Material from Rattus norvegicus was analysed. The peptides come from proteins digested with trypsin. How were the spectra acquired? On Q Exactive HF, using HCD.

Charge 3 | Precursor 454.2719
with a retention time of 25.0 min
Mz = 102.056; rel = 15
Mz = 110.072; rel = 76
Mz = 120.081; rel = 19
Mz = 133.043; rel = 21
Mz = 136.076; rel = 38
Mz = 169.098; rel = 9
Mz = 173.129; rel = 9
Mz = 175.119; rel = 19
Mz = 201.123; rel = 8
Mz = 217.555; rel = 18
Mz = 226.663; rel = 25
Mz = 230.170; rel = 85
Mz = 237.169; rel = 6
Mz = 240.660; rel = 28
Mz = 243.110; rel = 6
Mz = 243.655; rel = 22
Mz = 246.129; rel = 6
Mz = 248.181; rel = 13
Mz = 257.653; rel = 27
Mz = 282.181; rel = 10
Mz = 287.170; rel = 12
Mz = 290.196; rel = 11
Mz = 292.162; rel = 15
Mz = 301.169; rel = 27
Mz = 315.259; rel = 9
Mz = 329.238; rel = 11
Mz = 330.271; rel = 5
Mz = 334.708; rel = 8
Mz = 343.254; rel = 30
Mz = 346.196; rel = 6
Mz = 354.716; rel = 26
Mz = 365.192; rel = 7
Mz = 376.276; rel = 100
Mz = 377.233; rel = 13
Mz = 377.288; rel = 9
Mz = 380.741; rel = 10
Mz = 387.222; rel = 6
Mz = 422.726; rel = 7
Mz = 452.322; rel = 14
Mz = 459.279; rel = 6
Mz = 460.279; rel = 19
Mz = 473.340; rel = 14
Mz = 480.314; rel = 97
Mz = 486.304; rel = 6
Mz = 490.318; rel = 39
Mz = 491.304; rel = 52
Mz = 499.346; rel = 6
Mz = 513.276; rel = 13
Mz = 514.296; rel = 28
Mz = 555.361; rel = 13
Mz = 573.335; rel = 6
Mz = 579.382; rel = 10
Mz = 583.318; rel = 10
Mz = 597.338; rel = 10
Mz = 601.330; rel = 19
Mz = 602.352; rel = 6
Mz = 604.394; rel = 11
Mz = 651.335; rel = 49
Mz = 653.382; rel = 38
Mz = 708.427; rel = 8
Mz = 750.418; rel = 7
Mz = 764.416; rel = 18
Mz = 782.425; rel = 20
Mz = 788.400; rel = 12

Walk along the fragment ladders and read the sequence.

Converting the precursor at m/z 454.2719 (3+) to neutral mass gives 1359.794 Da.

Reading from the C-terminal end, the y series starts at water plus a proton (19.018):
y1 376.276: +357.258 = K(+229.16)
y2 490.318: +114.042 = N
y3 653.382: +163.064 = Y
y4 782.425: +129.043 = E
From: last y ion; to: whole peptide (MH+); difference: 578.38 = an unassigned stretch

b series, N-terminal end first, starting from the mass of a proton (1.007):
b1 343.254: +342.247 = L/I with the terminal +229.16
b2 480.314: +137.060 = H
b3 579.382: +99.068 = V
b4 708.427: +129.045 = E
The gap from the last b ion to the whole peptide (MH+, less water) is 634.36, which corresponds to an unassigned stretch

The peptide (+229.16)-LHVEYNK(+229.16) is the match, with a theoretical mass of 1359.792 Da. The ladders do not distinguish L from I.

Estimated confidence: high, 99%
Annotation:
376.28 y1
490.32 y2
653.38 y3
782.43 y4
343.25 b1
480.31 b2
240.66 b2 2+
579.38 b3
290.20 b3 2+
708.43 b4
354.72 b4 2+
764.42 y4-H2O
315.26 a1
452.32 a2
102.06 Imm-E
110.07 Imm-H
136.08 Imm-Y
230.17 intact tag